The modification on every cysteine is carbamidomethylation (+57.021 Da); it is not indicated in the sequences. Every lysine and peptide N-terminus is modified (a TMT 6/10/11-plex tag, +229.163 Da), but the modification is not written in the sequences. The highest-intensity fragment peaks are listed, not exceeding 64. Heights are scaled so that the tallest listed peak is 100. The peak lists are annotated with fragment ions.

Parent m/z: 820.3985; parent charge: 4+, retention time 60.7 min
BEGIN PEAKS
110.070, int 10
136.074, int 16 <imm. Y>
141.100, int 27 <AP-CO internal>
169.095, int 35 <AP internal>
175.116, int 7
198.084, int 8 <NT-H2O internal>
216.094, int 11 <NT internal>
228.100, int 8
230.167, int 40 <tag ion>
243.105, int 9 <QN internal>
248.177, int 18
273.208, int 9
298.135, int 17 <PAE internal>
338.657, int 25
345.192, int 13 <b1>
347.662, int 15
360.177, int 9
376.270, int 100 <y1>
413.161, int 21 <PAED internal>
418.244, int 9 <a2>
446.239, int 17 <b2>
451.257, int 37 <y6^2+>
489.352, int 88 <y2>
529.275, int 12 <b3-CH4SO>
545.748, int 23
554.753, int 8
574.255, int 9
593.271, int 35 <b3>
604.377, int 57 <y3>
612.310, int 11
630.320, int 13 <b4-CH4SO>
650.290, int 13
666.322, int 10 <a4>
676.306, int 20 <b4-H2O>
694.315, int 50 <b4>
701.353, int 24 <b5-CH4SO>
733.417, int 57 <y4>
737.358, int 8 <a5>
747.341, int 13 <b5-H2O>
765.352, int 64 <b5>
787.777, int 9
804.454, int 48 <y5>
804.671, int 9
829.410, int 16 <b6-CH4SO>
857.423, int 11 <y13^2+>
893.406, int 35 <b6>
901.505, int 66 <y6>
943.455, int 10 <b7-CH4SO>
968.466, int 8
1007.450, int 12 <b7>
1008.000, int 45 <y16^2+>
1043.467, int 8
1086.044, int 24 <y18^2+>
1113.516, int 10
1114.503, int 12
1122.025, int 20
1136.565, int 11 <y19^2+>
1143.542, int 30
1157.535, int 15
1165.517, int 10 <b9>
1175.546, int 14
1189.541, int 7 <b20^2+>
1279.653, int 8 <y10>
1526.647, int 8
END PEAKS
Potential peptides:
* DTM[+15.9949]TAQNTGVSTLYRN[+0.9840]SYGAPAEDIK, high
PTMs: oxidation on M3 and deamidation on N16
Formula: C134[13C]8H226N34[15N]2O50S
Calculated monoisotopic mass: 3277.6178 Da
Mass error: -16.1 ppm
Explained intensity: 78%
Backbone bonds with an ion: 18 of 25
Protein: Catenin delta-2 (Ctnnd2, O35927)
Protein's organism: Mus musculus
Order not shown by the fragments: S11-L13, Y14-N16, S17-A20

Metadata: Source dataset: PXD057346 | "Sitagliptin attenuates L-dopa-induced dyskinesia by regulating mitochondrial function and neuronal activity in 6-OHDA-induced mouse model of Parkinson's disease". The sample originates from Mus musculus. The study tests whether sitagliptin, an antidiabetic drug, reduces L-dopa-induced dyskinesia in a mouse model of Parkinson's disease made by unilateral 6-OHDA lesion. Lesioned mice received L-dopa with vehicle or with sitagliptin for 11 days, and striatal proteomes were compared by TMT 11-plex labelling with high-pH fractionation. Sample details: run type: fraction series; material: striatum; mixed conditions: vehicle + L-dopa and sitagliptin + L-dopa; fraction: fraction 09. Digestion enzyme: trypsin. Mass spectrometer: Orbitrap Exploris 240. Fragmentation method: HCD.